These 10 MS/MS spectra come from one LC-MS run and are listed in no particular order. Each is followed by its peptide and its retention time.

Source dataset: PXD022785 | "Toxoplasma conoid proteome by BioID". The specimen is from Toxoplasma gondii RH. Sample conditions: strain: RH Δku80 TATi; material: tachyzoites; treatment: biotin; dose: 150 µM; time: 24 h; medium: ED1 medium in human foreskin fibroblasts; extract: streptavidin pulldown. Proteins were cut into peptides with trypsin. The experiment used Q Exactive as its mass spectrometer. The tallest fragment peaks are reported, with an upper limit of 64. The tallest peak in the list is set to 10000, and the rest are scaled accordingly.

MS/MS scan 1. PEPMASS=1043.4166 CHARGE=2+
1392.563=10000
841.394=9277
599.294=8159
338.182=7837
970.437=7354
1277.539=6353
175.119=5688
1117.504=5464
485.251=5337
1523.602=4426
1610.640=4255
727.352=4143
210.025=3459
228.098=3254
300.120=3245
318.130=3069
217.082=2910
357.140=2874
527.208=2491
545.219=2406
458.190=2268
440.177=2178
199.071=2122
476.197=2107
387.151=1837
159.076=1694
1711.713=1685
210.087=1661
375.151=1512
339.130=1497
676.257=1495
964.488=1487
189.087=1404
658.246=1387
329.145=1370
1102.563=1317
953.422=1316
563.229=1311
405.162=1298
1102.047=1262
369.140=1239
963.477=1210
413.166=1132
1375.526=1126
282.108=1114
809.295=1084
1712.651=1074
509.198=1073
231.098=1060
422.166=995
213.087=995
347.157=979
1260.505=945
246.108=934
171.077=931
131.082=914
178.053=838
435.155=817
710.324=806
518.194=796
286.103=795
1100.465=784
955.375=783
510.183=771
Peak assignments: 1392.563 [y10]; 841.394 [y6]; 599.294 [y4]; 338.182 [y2]; 970.437 [y7]; 1277.539 [y9]; 175.119 [y1]; 1117.504 [y8]; 485.251 [y3]; 1523.602 [y11]; 1610.640 [y12]; 727.352 [y5]; 228.098 [b3-H2O]; 300.120 [int(SET-H2O)]; 318.130 [int(SET)]; 217.082 [int(SE)]; 357.140 [b4-H2O]; 545.219 [b6-H2O]; 458.190 [b5-H2O]; 199.071 [int(SE-H2O)]; 476.197 [b5]; 159.076 [b2]; 375.151 [b4]; 676.257 [b7-H2O]; 189.087 [int(TS)]; 563.229 [b6]; 405.162 [int(SSET)]; 1375.526 [y10-NH3]; 809.295 [b8]; 231.098 [int(ET)]; 213.087 [int(ET-H2O)]; 347.157 [a4]; 1260.505 [y9-NH3]; 246.108 [b3]; 171.077 [int(TS-H2O)]; 131.082 [a2]; 435.155 [int(TSMD)]; 710.324 [y5-NH3]; 955.375 [y15-H2O^2]
Putative IDs:
- ASSETSMDC[+57.0215]FENQNFYR [99%]
tR = 33.0 min

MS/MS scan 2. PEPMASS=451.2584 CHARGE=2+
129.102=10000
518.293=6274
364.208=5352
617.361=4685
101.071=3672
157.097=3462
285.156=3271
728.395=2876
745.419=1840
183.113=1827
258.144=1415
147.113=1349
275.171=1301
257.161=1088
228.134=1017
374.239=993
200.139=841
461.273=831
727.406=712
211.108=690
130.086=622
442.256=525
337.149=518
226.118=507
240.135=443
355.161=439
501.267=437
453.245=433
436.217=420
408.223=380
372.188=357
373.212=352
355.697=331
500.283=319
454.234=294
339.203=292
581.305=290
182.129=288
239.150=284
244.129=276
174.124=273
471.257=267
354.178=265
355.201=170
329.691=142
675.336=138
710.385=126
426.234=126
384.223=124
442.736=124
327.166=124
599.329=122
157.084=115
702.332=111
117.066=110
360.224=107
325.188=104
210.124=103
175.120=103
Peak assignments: 129.102 [a2]; 518.293 [y5]; 364.208 [y7-H2O^2]; 617.361 [y6]; 101.071 [Imm-Q]; 157.097 [b2]; 285.156 [b3]; 728.395 [y7-NH3]; 745.419 [y7]; 258.144 [y2-NH3]; 147.113 [y1]; 275.171 [y2]; 257.161 [a3]; 228.134 [int(VQ)]; 374.239 [y3]; 200.139 [int(VQ-CO)]; 461.273 [y4]; 727.406 [y7-H2O]; 130.086 [y1-NH3]; 442.256 [precursor-H2O^2]; 226.118 [int(VGS-H2O)]; 501.267 [y5-NH3]; 372.188 [int(QVGS)]; 373.212 [y7^2]; 500.283 [y5-H2O]; 244.129 [int(VGS)]; 384.223 [b4]
Putative IDs:
- GVQVGSVQK [99%]
tR = 21.2 min

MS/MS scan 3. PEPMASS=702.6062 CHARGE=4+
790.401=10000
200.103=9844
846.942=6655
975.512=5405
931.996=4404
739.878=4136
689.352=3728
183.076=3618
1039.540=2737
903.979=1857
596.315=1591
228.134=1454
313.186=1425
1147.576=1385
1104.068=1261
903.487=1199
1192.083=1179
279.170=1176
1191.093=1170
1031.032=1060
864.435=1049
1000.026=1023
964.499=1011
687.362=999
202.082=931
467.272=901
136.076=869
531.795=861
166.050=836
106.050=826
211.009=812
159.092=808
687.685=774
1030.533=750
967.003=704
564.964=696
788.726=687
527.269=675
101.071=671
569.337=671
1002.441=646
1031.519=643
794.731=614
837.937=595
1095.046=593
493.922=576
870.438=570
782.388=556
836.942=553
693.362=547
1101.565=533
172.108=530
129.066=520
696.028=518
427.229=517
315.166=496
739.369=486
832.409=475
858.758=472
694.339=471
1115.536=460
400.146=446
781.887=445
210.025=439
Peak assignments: 790.401 [y13^2]; 200.103 [b2]; 846.942 [y14^2]; 975.512 [y17^2]; 931.996 [y16^2]; 739.878 [y12^2]; 689.352 [y11^2]; 183.076 [b2-NH3]; 1039.540 [y18^2]; 596.315 [y10^2]; 228.134 [y4-NH3^2]; 313.186 [b3]; 1147.576 [y20^2]; 1104.068 [y19^2]; 903.487 [y15^2]; 1191.093 [y21^2]; 1031.032 [y18-NH3^2]; 202.082 [int(NS)]; 467.272 [y8^2]; 531.795 [y9^2]; 159.092 [Imm-W]; 1030.533 [y18-H2O^2]; 967.003 [y17-NH3^2]; 564.964 [y14^3]; 527.269 [y13^3]; 101.071 [Imm-Q]; 569.337 [y5]; 1002.441 [b10]; 837.937 [y14-H2O^2]; 1095.046 [y19-H2O^2]; 782.388 [y13-NH3^2 13C]; 693.362 [y18^3]; 172.108 [a2]; 427.229 [b4]; 315.166 [int(LNS)]; 832.409 [y22^3]; 1115.536 [b11]; 781.887 [y13-NH3^2]
Putative IDs:
- AQLNSSEQSGLLTTWEEAHRPLSPR [99%]
tR = 32.3 min

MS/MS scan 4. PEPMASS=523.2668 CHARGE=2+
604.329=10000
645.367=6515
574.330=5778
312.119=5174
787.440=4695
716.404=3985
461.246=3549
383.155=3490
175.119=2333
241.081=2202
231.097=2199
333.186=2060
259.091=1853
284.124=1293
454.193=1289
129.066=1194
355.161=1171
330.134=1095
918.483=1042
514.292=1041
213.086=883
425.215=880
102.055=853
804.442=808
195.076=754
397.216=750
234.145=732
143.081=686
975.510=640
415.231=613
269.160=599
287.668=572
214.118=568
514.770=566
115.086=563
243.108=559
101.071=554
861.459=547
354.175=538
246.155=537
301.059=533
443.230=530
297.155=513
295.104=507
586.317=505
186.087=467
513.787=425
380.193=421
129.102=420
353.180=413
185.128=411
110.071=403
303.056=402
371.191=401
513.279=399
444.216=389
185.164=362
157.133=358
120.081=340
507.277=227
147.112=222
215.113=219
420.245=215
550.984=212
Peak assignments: 645.367 [y6]; 574.330 [y5]; 312.119 [b3-H2O]; 787.440 [y8]; 716.404 [y7]; 461.246 [y4]; 383.155 [b4-H2O]; 175.119 [y1]; 241.081 [b2-H2O]; 231.097 [a2]; 333.186 [y3]; 259.091 [b2]; 454.193 [b5-H2O]; 102.055 [a1]; 143.081 [int(AA)]; 287.668 [y5^2]; 214.118 [int(AAA)]; 115.086 [int(AA-CO)]; 101.071 [Imm-Q]; 246.155 [y2]; 185.128 [int(AL)]; 444.216 [y4-NH3]; 157.133 [int(AL-CO)]
Putative IDs:
- EEAAALQSAR [99%]
tR = 22.3 min

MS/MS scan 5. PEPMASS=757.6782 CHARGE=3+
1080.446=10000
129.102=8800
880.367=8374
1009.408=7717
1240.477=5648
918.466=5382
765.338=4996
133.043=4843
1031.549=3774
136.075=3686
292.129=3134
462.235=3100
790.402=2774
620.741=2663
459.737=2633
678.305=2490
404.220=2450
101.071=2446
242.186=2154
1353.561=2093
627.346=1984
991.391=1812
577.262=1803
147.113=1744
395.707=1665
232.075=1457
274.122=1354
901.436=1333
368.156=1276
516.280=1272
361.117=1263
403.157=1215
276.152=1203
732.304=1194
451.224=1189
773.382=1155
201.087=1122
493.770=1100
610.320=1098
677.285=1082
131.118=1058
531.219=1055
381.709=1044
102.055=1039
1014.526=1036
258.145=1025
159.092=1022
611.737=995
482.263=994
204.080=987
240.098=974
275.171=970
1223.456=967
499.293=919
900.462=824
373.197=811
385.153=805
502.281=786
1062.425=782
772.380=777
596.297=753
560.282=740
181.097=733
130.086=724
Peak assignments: 1080.446 [y9]; 129.102 [y1-H2O]; 880.367 [y7]; 1009.408 [y8]; 1240.477 [y10]; 918.466 [b7]; 765.338 [y6]; 133.043 [Imm-C(cam)]; 1031.549 [b8]; 136.075 [Imm-Y]; 292.129 [int(QY)]; 462.235 [y3]; 790.402 [b6]; 620.741 [y10^2]; 459.737 [b7^2]; 678.305 [y5]; 101.071 [Imm-Q]; 242.186 [b2]; 1353.561 [y11]; 627.346 [b5]; 991.391 [y8-H2O]; 577.262 [y4]; 147.113 [y1]; 395.707 [b6^2]; 232.075 [int(C[+57.0215]A)]; 274.122 [int(LC[+57.0215])]; 901.436 [b7-NH3]; 516.280 [b8^2]; 361.117 [int(C[+57.0215]AE)]; 276.152 [y2]; 732.304 [y12-H2O^2]; 451.224 [b7-NH3^2]; 773.382 [b6-NH3]; 201.087 [int(AE)]; 610.320 [b5-NH3]; 677.285 [y11^2]; 102.055 [Imm-E]; 1014.526 [b8-NH3]; 258.145 [y2-H2O]; 159.092 [Imm-W]; 611.737 [y10-H2O^2]; 482.263 [b4-NH3]; 204.080 [int(C[+57.0215]A-CO)]; 1223.456 [y10-NH3]; 499.293 [b4]; 900.462 [b7-H2O]; 1062.425 [y9-H2O]; 596.297 [b9^2]; 130.086 [y1-NH3]
Putative IDs:
- LKEQQYQLC[+57.0215]AEDSTDWEK [99%]
tR = 29.3 min

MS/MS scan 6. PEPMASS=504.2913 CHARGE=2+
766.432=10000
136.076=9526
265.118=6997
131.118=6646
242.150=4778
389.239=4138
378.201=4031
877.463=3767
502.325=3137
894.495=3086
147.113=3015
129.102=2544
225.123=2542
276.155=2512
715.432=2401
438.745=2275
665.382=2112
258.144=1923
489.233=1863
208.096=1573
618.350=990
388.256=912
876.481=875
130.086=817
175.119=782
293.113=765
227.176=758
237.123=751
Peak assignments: 766.432 [y6]; 136.076 [Imm-Y]; 265.118 [int(TY)]; 242.150 [b2]; 389.239 [y3]; 378.201 [int(TYL)]; 877.463 [y7-NH3]; 502.325 [y4]; 894.495 [y7]; 147.113 [y1]; 129.102 [y1-H2O]; 225.123 [b2-NH3]; 276.155 [y2]; 438.745 [y7-H2O^2]; 665.382 [y5]; 258.144 [y2-H2O]; 489.233 [b4-NH3]; 876.481 [y7-H2O]; 130.086 [y1-NH3]; 227.176 [int(LL)]; 237.123 [int(TY-CO)]
Putative IDs:
- IQTYLLEK [99%]
tR = 29.8 min

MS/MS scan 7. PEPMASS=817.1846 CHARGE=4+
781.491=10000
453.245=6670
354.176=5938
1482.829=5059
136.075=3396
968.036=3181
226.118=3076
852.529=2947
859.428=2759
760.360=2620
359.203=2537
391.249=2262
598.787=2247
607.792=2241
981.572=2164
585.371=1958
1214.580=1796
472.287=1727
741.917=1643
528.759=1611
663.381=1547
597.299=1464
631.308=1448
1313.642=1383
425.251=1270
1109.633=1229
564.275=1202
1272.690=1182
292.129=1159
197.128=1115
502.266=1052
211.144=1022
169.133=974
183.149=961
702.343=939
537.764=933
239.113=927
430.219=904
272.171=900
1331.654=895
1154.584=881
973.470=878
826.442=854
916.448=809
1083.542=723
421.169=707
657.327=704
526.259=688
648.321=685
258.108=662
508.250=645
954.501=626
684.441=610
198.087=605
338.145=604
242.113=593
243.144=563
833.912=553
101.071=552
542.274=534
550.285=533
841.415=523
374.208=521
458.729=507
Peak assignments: 781.491 [y7]; 453.245 [int(VPQQ)]; 354.176 [int(PQQ)]; 1482.829 [y13]; 136.075 [Imm-Y]; 968.036 [y17^2]; 226.118 [int(PQ)]; 852.529 [y8]; 859.428 [b8]; 760.360 [b7]; 359.203 [y3]; 391.249 [y7^2]; 607.792 [b13-H2O^2]; 981.572 [y9]; 585.371 [y5]; 1214.580 [b13-H2O]; 472.287 [y4]; 741.917 [y13^2]; 528.759 [b11-H2O^2]; 663.381 [int(PQQVPI)]; 597.299 [b6]; 631.308 [int(PIYQE)]; 1313.642 [b14-H2O]; 1109.633 [y10]; 564.275 [b12-H2O^2]; 1272.690 [y11]; 292.129 [int(YQ)]; 197.128 [int(VP)]; 502.266 [int(PIYQ)]; 211.144 [int(PI)]; 169.133 [int(VP-CO)]; 183.149 [int(PI-CO)]; 702.343 [int(PIYQEA)]; 537.764 [b11^2]; 239.113 [b2]; 430.219 [b8^2]; 272.171 [y2]; 1331.654 [b14]; 973.470 [b10]; 916.448 [b9]; 421.169 [int(YQE)]; 657.327 [b14-H2O^2]; 526.259 [b5]; 258.108 [int(QE)]; 508.250 [b5-H2O]; 684.441 [y6]; 833.912 [b17-H2O^2]; 101.071 [Imm-Q]; 841.415 [b8-H2O]; 374.208 [int(PIY)]; 458.729 [b9^2]
Putative IDs:
- THTSVAYVGGTASVPQQVPIYQEAPVILSPR [99%]
tR = 35.7 min

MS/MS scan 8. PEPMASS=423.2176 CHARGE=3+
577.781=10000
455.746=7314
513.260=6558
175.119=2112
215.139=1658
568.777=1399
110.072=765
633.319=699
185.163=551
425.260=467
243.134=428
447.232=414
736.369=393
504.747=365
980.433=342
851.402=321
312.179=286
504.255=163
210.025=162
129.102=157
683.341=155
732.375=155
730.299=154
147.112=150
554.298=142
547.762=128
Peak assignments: 577.781 [y9^2]; 455.746 [y7^2]; 513.260 [y8^2]; 175.119 [y1]; 215.139 [a2]; 568.777 [y9-H2O^2]; 110.072 [Imm-H]; 425.260 [y3]; 243.134 [b2]; 447.232 [y7-NH3^2]; 504.747 [y8-NH3^2]; 312.179 [y2]; 504.255 [y8-H2O^2]; 683.341 [y5]
Putative IDs:
- IEDAREELHR [99%]
tR = 21.1 min

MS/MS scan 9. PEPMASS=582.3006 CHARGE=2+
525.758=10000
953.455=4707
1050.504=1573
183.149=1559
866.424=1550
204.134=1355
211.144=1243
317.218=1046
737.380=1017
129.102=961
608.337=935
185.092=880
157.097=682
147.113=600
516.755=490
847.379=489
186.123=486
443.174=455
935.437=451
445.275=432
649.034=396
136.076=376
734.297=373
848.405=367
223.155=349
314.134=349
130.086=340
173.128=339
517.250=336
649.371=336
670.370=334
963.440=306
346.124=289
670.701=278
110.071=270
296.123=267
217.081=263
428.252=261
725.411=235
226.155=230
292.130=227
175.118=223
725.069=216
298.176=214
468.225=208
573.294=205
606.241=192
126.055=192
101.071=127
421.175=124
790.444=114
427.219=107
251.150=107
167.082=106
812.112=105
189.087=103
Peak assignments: 525.758 [y9^2]; 953.455 [y8]; 1050.504 [y9]; 183.149 [a2]; 866.424 [y7]; 204.134 [y2]; 211.144 [b2]; 317.218 [y3]; 737.380 [y6]; 129.102 [y1-H2O]; 608.337 [y5]; 185.092 [int(PS)]; 157.097 [int(PS-CO)]; 147.113 [y1]; 516.755 [y9-H2O^2]; 847.379 [b7]; 186.123 [y2-H2O]; 443.174 [int(PSEE)]; 935.437 [y8-H2O]; 445.275 [y4]; 136.076 [Imm-Y]; 734.297 [int(PSEEYQ)]; 314.134 [int(PSE)]; 130.086 [y1-NH3]; 517.250 [y9-NH3^2]; 346.124 [int(SEE)]; 296.123 [int(PSE-H2O)]; 217.081 [int(SE)]; 428.252 [y4-NH3]; 292.130 [int(YQ)]; 298.176 [b3]; 468.225 [y8-H2O^2]; 573.294 [precursor-H2O^2]; 606.241 [int(PSEEY)]; 101.071 [Imm-Q]; 427.219 [b4]; 167.082 [int(PS-H2O)]; 189.087 [int(SE-CO)]
Putative IDs:
- LPSEEYQLGK [99%]
tR = 27.7 min

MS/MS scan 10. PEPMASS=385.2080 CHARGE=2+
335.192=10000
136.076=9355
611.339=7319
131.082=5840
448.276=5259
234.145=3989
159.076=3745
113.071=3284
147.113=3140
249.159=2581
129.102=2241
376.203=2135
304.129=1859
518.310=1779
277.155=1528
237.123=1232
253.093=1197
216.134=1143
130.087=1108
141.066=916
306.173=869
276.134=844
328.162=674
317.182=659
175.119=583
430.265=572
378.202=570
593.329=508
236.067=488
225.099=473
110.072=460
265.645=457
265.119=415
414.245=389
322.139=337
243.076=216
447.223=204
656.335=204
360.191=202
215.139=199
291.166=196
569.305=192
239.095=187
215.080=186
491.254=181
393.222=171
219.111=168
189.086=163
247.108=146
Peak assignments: 335.192 [y3]; 136.076 [Imm-Y]; 611.339 [y5]; 131.082 [a2]; 448.276 [y4]; 234.145 [y2]; 159.076 [b2]; 147.113 [y1]; 249.159 [int(YI-CO)]; 129.102 [y1-H2O]; 376.203 [precursor-H2O^2]; 304.129 [b3-H2O]; 277.155 [int(YI)]; 237.123 [int(TY-CO)]; 216.134 [y2-H2O]; 130.087 [y1-NH3]; 141.066 [b2-H2O]; 306.173 [y5^2]; 317.182 [y3-H2O]; 430.265 [y4-H2O]; 378.202 [int(TYI)]; 593.329 [y5-H2O]; 265.119 [int(TY)]; 322.139 [b3]; 360.191 [int(TYI-H2O)]; 215.139 [int(IT)]; 189.086 [int(TS)]; 247.108 [int(TY-H2O)]
Putative IDs:
- GTYITSK [99%]
tR = 20.8 min